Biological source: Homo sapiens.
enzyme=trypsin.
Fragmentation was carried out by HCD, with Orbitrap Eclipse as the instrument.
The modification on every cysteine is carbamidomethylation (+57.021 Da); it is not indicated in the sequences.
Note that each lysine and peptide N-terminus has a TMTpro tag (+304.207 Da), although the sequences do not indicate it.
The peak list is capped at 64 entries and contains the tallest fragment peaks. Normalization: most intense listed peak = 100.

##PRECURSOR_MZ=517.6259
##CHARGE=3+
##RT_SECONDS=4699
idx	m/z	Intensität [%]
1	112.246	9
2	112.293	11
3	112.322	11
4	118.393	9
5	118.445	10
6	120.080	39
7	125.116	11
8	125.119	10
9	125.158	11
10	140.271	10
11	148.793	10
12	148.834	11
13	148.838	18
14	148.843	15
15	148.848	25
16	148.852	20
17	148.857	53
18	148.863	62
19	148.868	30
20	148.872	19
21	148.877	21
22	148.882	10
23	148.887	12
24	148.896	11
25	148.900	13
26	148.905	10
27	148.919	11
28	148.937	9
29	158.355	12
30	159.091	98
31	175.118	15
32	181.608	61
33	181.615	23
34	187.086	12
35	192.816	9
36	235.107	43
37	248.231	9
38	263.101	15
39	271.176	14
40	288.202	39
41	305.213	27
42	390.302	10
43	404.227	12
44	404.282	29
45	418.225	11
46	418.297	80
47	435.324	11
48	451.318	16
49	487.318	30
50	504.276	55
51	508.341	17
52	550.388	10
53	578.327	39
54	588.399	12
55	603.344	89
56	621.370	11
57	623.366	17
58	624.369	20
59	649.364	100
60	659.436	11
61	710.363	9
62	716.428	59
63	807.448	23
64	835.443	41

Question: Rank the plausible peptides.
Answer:
* LCAWLVSELR | confident, 99%

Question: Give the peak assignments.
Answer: 649.364 -> b3 | 159.091 -> imm W | 603.344 -> y5 | 418.297 -> b1 | 716.428 -> y6 | 504.276 -> y4 | 835.443 -> b4 | 578.327 -> b2 | 288.202 -> y2 | 305.213 -> intact tag | 807.448 -> a4 | 175.118 -> y1 | 271.176 -> y2-NH3 | 621.370 -> a3 | 390.302 -> a1

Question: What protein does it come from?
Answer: Protein FAM98A (FAM98A, Q8NCA5), residues 45 to 54.

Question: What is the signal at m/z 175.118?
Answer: It is y1 at m/z 175.118: the last residue (R), charge 1+.

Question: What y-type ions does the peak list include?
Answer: y1, y2, y4, y5 and y6.

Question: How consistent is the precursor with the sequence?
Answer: Calculation gives m/z 517.6277, hence an error of -3.4 ppm.